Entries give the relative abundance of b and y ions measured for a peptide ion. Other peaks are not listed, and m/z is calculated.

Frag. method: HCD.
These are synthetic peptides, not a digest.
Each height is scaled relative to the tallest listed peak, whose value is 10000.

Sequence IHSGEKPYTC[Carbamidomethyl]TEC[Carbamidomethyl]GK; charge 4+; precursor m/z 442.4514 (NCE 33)
364.165 10000 <y3>
251.150 9707 <b2>
204.134 4385 <y2>
493.208 3987 <y4>
594.255 3743 <y5>
524.246 2291 <b5>
456.732 2225 <b8(2+)>
147.113 2123 <y1>
338.182 1787 <b3>
507.256 1458 <b9(2+)>
652.341 828 <b6>
395.204 655 <b4>
754.286 574 <y6>
375.201 518 <b7(2+)>
587.271 473 <b10(2+)>
182.586 284 <y3(2+)>
297.631 230 <y5(2+)>
338.507 215 <b9(3+)>
1013.505 163 <b9>
912.457 163 <b8>
702.317 152 <b12(2+)>

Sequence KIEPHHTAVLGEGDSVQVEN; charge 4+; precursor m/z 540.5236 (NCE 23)
133.061 10000 <y1>
899.958 6567 <b17(2+)>
656.854 4417 <b12(2+)>
786.394 4307 <b15(2+)>
592.333 3889 <b11(2+)>
563.822 3845 <b10(2+)>
507.280 3445 <b9(2+)>
835.928 2937 <b16(2+)>
600.308 2832 <b17(3+)>
742.878 2499 <b14(2+)>
524.599 1876 <b15(3+)>
262.103 1455 <y2>
633.330 1433 <b18(3+)>
438.238 1273 <b12(3+)>
685.365 1240 <b13(2+)>
489.230 1180 <y4>
495.588 1147 <b14(3+)>
361.172 1104 <y3>
557.621 980 <b16(3+)>
949.492 966 <b18(2+)>
676.345 835 <b19(3+)>
457.246 626 <b13(3+)>
588.299 624 <y5>
675.331 587 <y6>
457.746 544 <b8(2+)>
395.224 453 <b11(3+)>
371.229 396 <b3>
847.379 318 <y8>
371.703 230 <b6(2+)>
242.186 124 <b2>

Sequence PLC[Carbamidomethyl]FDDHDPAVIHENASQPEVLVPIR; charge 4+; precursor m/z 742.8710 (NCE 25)
461.790 10000 <y8(2+)>
597.408 5776 <y5>
1023.952 5259 <b18(2+)>
385.256 4768 <y3>
922.572 4231 <y8>
484.324 4028 <y4>
696.477 3928 <y6>
500.695 2242 <b8(2+)>
682.971 1709 <b18(3+)>
1137.000 1311 <b20(2+)>
959.923 1290 <b17(2+)>
640.284 1195 <b17(3+)>
758.336 1090 <b20(3+)>
634.274 977 <b11(2+)>
611.274 958 <b16(3+)>
825.519 740 <y7>
916.407 695 <b16(2+)>
211.144 640 <b2>
1186.534 639 <b21(2+)>
1000.383 517 <b8>
985.047 429 <y18(2+)>
193.132 368 <y3(2+)>
759.346 365 <b13(2+)>
791.359 357 <b21(3+)>
175.119 326 <y1>
633.270 305 <b5>
587.595 293 <b15(3+)>
371.175 267 <b3>
348.742 252 <y6(2+)>
443.182 239 <b7(2+)>
920.113 230 <y24(3+)>
829.053 220 <b22(3+)>
1243.076 218 <b22(2+)>
823.867 216 <b14(2+)>
748.297 215 <b6>
584.740 200 <b10(2+)>
242.666 192 <y4(2+)>
880.888 164 <b15(2+)>
1380.625 140 <b12>
299.208 104 <y5(2+)>
1050.631 92 <y9>
690.816 91 <b12(2+)>
549.580 88 <b14(3+)>
885.356 88 <b7>
794.926 73 <y14(2+)>
525.819 70 <y9(2+)>
288.203 40 <y2>

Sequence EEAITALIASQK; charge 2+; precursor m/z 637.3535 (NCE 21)
831.493 10000 <y8>
730.446 3892 <y7>
659.409 3083 <y6>
330.130 3066 <b3>
433.241 2825 <y4>
362.203 2798 <y3>
546.325 2722 <y5>
1015.615 2197 <y10>
443.214 2119 <b4>
259.092 1884 <b2>
944.578 1785 <y9>
841.467 814 <b8>
728.383 781 <b7>
615.298 767 <b6>
147.113 652 <y1>
544.261 645 <b5>
912.504 493 <b9>
275.171 354 <y2>
508.311 341 <y10(2+)>
472.792 326 <y9(2+)>

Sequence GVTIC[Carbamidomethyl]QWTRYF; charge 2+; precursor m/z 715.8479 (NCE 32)
1060.467 10000 <y7>
166.086 9341 <y1>
900.436 3462 <y6>
772.378 3362 <y5>
258.145 3337 <b3>
1274.599 1996 <y9>
485.251 1882 <y3>
586.298 1880 <y4>
157.097 881 <b2>
329.150 817 <y2>
530.737 693 <y7(2+)>

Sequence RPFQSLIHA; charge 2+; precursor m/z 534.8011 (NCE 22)
490.277 10000 <b8(2+)>
842.488 5981 <b7>
227.114 4373 <y2>
729.404 807 <b6>
340.198 427 <y3>
912.494 338 <y8>
421.748 187 <b7(2+)>
540.314 146 <y5>
365.206 111 <b6(2+)>
254.161 92 <b2>
616.320 80 <b5>
529.288 71 <b4>

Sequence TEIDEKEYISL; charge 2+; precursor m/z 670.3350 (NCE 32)
231.098 10000 <b2>
219.134 8159 <y2>
1008.452 3821 <b8>
132.102 2625 <y1>
845.389 2106 <b7>
1109.573 1708 <y9>
996.488 1583 <y8>
1121.536 1300 <b9>
881.461 604 <y7>
588.251 592 <b5>
752.419 517 <y6>
344.182 446 <b3>
716.346 321 <b6>
332.218 279 <y3>

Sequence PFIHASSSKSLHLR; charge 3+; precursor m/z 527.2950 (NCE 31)
611.836 10000 <y11(2+)>
245.128 6265 <b2>
668.378 6182 <y12(2+)>
625.378 4683 <y5>
543.307 3892 <y10(2+)>
741.912 3684 <y13(2+)>
495.271 2588 <b4>
175.119 2130 <y1>
425.262 1987 <y3>
1014.569 1683 <y9>
538.346 1586 <y4>
1085.606 1534 <y10>
507.788 1466 <y9(2+)>
358.213 1133 <b3>
313.193 1118 <y5(2+)>
288.203 764 <y2>
478.253 698 <b9(2+)>
566.309 661 <b5>
927.537 661 <y8>
464.272 597 <y8(2+)>
213.135 491 <y3(2+)>
521.769 452 <b10(2+)>
840.505 448 <y7>
420.756 436 <y7(2+)>
653.341 425 <b6>
377.240 324 <y6(2+)>
327.174 303 <b6(2+)>
740.373 289 <b7>
955.500 265 <b9>
646.841 232 <b12(2+)>
269.677 210 <y4(2+)>
578.311 200 <b11(2+)>
1222.665 191 <y11>
703.383 182 <b13(2+)>
283.658 139 <b5(2+)>
248.139 131 <b4(2+)>

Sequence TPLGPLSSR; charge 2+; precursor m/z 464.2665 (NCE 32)
616.341 10000 <y6>
729.425 5117 <y7>
559.320 3269 <y5>
413.743 3118 <y8(2+)>
199.108 1818 <b2>
280.164 994 <y5(2+)>
312.192 762 <b3>
826.478 581 <y8>
369.213 573 <b4>
349.183 502 <y3>
462.267 364 <y4>
175.119 335 <y1>
308.674 229 <y6(2+)>
262.151 154 <y2>
365.216 126 <y7(2+)>
579.350 19 <b6>

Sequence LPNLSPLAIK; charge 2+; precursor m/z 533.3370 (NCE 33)
476.795 10000 <y9(2+)>
855.530 3062 <y8>
628.403 2512 <y6>
541.371 2043 <y5>
741.487 1785 <y7>
147.113 1288 <y1>
325.187 1282 <b3>
211.144 821 <b2>
952.583 737 <y9>
260.197 621 <y2>
331.234 470 <y3>
806.477 460 <b8>
525.303 292 <b5>
438.271 241 <b4>
622.356 150 <b6>
735.440 147 <b7>
444.318 75 <y4>
919.561 69 <b9>
271.189 49 <y5(2+)>
428.269 43 <y8(2+)>
314.705 29 <y6(2+)>

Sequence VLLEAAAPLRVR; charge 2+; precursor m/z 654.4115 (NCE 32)
213.160 10000 <b2>
548.335 8628 <y10(2+)>
427.272 8115 <y8(2+)>
604.877 5396 <y11(2+)>
175.119 4829 <y1>
982.579 4763 <y9>
640.425 4731 <y5>
853.537 4099 <y8>
782.500 3848 <y7>
1095.663 3396 <y10>
711.462 3228 <y6>
326.244 2749 <b3>
491.793 1493 <y9(2+)>
455.286 1479 <b4>
1133.704 1439 <b11>
1034.636 1410 <b10>
597.361 1040 <b6>
391.753 587 <y7(2+)>
274.187 524 <y2>
668.398 491 <b7>
526.324 417 <b5>
430.288 405 <y3>